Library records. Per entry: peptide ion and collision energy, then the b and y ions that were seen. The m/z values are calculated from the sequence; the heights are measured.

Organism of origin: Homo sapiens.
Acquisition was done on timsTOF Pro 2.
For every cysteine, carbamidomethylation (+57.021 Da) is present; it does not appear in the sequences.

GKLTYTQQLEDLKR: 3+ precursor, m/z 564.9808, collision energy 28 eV
x=299.208 y=37.1 "b3"
x=303.214 y=38.6 "y2"
x=387.229 y=34.6 "y6++"
x=400.255 y=37.1 "b4"
x=416.298 y=30.2 "y3"
x=451.259 y=66.4 "y7++"
x=460.745 y=21.8 "b8++"
x=515.288 y=42.1 "y8++"
x=517.287 y=29.2 "b9++"
x=531.325 y=36.6 "y4"
x=563.319 y=85.2 "b5"
x=565.812 y=51.5 "y9++"
x=639.322 y=26.7 "b11++"
x=647.344 y=58.9 "y10++"
x=660.367 y=100.0 "y5"
x=664.366 y=25.2 "b6"
x=697.867 y=57.4 "y11++"
x=754.409 y=19.8 "y12++"
x=773.452 y=73.8 "y6"
x=792.425 y=68.8 "b7"
x=901.510 y=51.0 "y7"
x=920.484 y=40.6 "b8"
x=1029.569 y=5.4 "y8"
x=1033.568 y=18.8 "b9"
x=1130.616 y=16.3 "y9"
x=1277.637 y=23.3 "b11"
x=1293.680 y=28.2 "y10"

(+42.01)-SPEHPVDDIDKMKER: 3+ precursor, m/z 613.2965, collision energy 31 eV
x=295.632 y=57.1 "b5++"
x=345.166 y=59.4 "b6++"
x=356.145 y=60.9 "b3"
x=493.204 y=88.7 "b4"
x=574.249 y=16.5 "b10++"
x=575.282 y=48.9 "y9++"
x=590.257 y=9.8 "b5"
x=624.816 y=40.6 "y10++"
x=673.343 y=100.0 "y11++"
x=689.325 y=42.8 "b6"
x=741.872 y=57.9 "y12++"
x=767.864 y=30.1 "b13++"
x=804.352 y=33.8 "b7"
x=806.393 y=66.2 "y13++"
x=806.419 y=29.3 "y6"
x=919.503 y=42.1 "y7"
x=1149.557 y=7.5 "y9"

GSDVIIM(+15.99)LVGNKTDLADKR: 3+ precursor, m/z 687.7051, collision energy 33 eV
x=245.143 y=5.6 "y4++"
x=260.088 y=23.3 "b3"
x=303.214 y=10.5 "y2"
x=359.156 y=10.9 "b4"
x=418.241 y=5.8 "y3"
x=472.240 y=17.1 "b5"
x=489.278 y=10.1 "y4"
x=530.791 y=7.0 "y9++"
x=559.302 y=22.7 "y10++"
x=585.324 y=6.8 "b6"
x=602.362 y=8.6 "y5"
x=608.836 y=17.6 "y11++"
x=665.378 y=14.4 "y12++"
x=717.389 y=7.7 "y6"
x=730.377 y=5.1 "b14++"
x=732.360 y=4.1 "b7"
x=738.896 y=27.6 "y13++"
x=786.919 y=4.3 "b15++"
x=795.438 y=100.0 "y14++"
x=818.437 y=5.7 "y7"
x=845.444 y=5.3 "b8"
x=851.980 y=47.9 "y15++"
x=879.951 y=2.3 "b17++"
x=901.514 y=6.2 "y16++"
x=944.512 y=3.3 "b9"
x=946.532 y=4.3 "y8"
x=959.027 y=10.6 "y17++"
x=1001.534 y=5.2 "b10"
x=1002.543 y=6.2 "y18++"
x=1060.575 y=7.1 "y9"
x=1117.596 y=0.9 "y10"
x=1216.664 y=4.5 "y11"
x=1329.749 y=2.1 "y12"
x=1476.784 y=3.2 "y13"

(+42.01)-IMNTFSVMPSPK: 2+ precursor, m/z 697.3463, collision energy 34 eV
x=401.185 y=64.1 "b3"
x=428.250 y=77.5 "y4"
x=502.233 y=100.0 "b4"
x=559.291 y=50.6 "y5"
x=649.301 y=38.2 "b5"
x=745.391 y=52.8 "y7"
x=835.402 y=52.8 "b7"
x=966.442 y=46.1 "b8"
x=1247.580 y=55.1 "b11"

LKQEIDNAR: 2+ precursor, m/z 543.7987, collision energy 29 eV
x=242.186 y=33.3 "b2"
x=360.199 y=31.7 "y3"
x=370.245 y=30.6 "b3"
x=475.226 y=23.3 "y4"
x=588.310 y=40.6 "y5"
x=612.372 y=33.3 "b5"
x=717.353 y=62.8 "y6"
x=727.398 y=34.4 "b6"
x=845.411 y=100.0 "y7"
x=912.479 y=17.2 "b8"
x=973.506 y=14.4 "y8"

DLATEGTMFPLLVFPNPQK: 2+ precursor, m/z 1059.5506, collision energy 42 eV
x=229.118 y=47.9 "b2"
x=372.224 y=45.2 "y3"
x=401.203 y=54.8 "b4"
x=530.246 y=61.6 "b5"
x=583.320 y=95.9 "y5"
x=587.267 y=42.5 "b6"
x=688.315 y=95.9 "b7"
x=730.388 y=100.0 "y6"
x=819.355 y=71.2 "b8"
x=829.457 y=67.1 "y7"
x=942.541 y=58.9 "y8"
x=966.424 y=64.4 "b9"
x=1055.625 y=71.2 "y9"
x=1152.678 y=46.6 "y10"
x=1176.561 y=32.9 "b11"
x=1299.746 y=69.9 "y11"
x=1388.713 y=32.9 "b13"
x=1535.781 y=63.0 "b14"
x=1588.856 y=15.1 "y14"

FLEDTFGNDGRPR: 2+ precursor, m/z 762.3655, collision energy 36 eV
x=390.202 y=100.0 "b3"
x=485.294 y=60.4 "y4"
x=606.277 y=86.2 "b5"
x=753.345 y=87.9 "b6"
x=771.386 y=19.0 "y7"
x=810.367 y=89.6 "b7"
x=918.454 y=17.2 "y8"
x=1039.437 y=46.6 "b9"
x=1134.529 y=86.2 "y10"
x=1263.571 y=86.2 "y11"

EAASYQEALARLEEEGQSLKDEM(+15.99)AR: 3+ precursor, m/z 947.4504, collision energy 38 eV
x=272.124 y=56.0 "b3"
x=522.219 y=67.9 "b5"
x=522.234 y=88.1 "y4"
x=575.780 y=94.0 "y10++"
x=637.261 y=67.9 "y5"
x=640.301 y=53.6 "y11++"
x=765.356 y=100.0 "y6"
x=850.358 y=51.2 "b8"
x=981.956 y=46.4 "b18++"
x=1096.037 y=38.1 "y19++"
x=1160.059 y=63.1 "b21++"
x=1160.066 y=58.3 "y20++"
x=1285.114 y=77.4 "y22++"
x=1356.151 y=96.4 "y24++"

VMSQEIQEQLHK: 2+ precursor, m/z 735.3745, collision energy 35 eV
x=231.116 y=32.6 "b2"
x=284.172 y=69.3 "y2"
x=318.148 y=41.6 "b3"
x=397.256 y=62.2 "y3"
x=446.207 y=18.7 "b4"
x=525.314 y=41.6 "y4"
x=575.249 y=83.9 "b5"
x=654.357 y=61.4 "y5"
x=688.333 y=31.5 "b6"
x=782.416 y=100.0 "y6"
x=816.392 y=40.5 "b7"
x=895.500 y=56.9 "y7"
x=945.435 y=27.0 "b8"
x=1024.542 y=21.0 "y8"
x=1073.493 y=18.3 "b9"
x=1152.601 y=20.2 "y9"
x=1186.577 y=8.2 "b10"
x=1239.633 y=69.7 "y10"
x=1323.636 y=15.0 "b11"
x=1370.673 y=12.4 "y11"